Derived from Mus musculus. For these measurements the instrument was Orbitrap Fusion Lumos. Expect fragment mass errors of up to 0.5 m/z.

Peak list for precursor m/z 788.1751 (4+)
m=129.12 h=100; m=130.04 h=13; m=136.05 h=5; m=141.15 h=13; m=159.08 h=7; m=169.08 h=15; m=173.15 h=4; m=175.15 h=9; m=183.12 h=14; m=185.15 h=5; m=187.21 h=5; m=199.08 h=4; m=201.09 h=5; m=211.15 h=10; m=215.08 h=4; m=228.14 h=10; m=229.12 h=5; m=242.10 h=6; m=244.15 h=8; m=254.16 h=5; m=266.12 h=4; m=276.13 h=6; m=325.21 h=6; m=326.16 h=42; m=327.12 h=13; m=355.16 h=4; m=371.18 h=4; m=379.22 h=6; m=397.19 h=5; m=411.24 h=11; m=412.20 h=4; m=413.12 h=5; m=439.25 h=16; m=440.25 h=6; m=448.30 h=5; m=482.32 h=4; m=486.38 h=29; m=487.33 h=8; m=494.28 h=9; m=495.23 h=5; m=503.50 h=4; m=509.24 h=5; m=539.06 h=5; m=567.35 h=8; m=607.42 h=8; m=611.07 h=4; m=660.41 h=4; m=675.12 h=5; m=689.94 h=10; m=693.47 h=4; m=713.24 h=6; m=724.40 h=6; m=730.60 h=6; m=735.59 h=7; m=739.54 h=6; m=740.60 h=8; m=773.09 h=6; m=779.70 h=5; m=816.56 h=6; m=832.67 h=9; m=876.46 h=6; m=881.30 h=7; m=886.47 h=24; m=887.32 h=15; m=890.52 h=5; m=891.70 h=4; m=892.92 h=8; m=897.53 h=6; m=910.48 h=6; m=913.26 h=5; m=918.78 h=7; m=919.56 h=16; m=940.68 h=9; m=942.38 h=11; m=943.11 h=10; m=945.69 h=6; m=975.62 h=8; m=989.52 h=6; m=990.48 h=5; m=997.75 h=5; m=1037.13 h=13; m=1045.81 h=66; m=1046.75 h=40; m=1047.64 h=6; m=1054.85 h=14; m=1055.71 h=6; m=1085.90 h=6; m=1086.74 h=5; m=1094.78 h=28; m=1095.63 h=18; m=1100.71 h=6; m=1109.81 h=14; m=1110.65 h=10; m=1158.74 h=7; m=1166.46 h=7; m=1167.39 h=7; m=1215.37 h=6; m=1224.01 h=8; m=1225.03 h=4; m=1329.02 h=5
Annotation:
* 175.15 = y1
* 276.13 = y2
* 486.38 = y4
* 989.52 = y16 2+
* 1094.78 = y18 2+
* 1158.74 = y19 2+
* 1215.37 = y20 2+
* 228.14 = b2
* 325.21 = b3
* 890.52 = y7-H2O
* 739.54 = y13-H3PO4 2+
* 832.67 = y14-H3PO4 2+
* 940.68 = y16-H3PO4 2+
* 1109.81 = y19-H3PO4 2+
* 211.15 = b2-NH3
* 379.22 = b4-NH3
* 886.47 = y22 3+ or y23-H3PO4 3+
* 1045.81 = y17 2+ or y18-H3PO4 2+
* 159.08 = imm W
* 487.33 = y4 13C
Match: VKPAPLDIKPLSEWEELQAPVRS(ph)PITR [very strong, 98%]
Chemical formula: C140H230N37O43P
Monoisotopic mass: 3148.6686 Da
Error: +0.9 ppm
Matched intensity: 27%
Protein: GRB2-associated-binding protein 1 (Gab1, Q9QYY0)
Protein positions: 530-556
Measured neutral mass: 3148.671 Da
Residues the ladder does not order: V1-K2, A4-D7, P10-L11, S12-S23, P24-I25